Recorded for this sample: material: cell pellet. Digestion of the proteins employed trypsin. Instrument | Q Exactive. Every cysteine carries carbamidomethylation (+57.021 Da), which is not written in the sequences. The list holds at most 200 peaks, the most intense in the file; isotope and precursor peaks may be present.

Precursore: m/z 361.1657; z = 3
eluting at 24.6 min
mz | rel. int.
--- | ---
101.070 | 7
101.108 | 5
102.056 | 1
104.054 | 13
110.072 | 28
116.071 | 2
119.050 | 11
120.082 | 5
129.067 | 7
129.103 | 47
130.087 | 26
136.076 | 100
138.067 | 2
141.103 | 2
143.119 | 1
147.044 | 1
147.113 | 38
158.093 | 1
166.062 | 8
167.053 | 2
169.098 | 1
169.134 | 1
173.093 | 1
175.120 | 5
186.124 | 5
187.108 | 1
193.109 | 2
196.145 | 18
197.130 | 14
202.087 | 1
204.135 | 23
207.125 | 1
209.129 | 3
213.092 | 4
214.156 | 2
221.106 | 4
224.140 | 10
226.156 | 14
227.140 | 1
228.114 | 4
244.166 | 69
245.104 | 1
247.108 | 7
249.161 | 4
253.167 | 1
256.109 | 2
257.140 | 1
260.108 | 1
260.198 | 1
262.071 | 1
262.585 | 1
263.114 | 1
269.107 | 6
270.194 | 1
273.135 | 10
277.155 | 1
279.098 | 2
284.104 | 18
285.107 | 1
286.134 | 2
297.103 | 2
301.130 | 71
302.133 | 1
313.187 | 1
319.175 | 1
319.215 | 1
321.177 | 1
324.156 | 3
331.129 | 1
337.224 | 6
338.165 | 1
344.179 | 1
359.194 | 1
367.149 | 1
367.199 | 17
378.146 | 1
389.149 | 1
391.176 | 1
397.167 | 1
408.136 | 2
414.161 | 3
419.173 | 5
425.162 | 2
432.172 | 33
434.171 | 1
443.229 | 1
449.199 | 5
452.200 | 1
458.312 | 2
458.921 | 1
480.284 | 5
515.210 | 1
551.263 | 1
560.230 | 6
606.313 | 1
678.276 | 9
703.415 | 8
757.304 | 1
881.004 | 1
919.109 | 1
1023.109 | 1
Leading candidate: YHMQYDPK, probability 0.99
Modified residues: none; Calculated monoisotopic mass: 1080.4699 Da; Matched intensity: 65%; Bonds covered: 6 of 7; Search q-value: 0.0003
Annotation:
101.07,Imm-Q
101.11,Imm-K
104.05,Imm-M
110.07,Imm-H
129.10,y1-18
130.09,y1-17
136.08,Imm-Y
147.11,y1
226.16,y2-18
227.14,y2-17
244.17,y2
260.11,int(MQ)
269.11,int(HM)
273.14,a2
279.10,int(YD)
301.13,b2
302.13,b2 iso1
359.19,y3
397.17,int(HMQ)
414.16,b3-18
432.17,b3
560.23,b4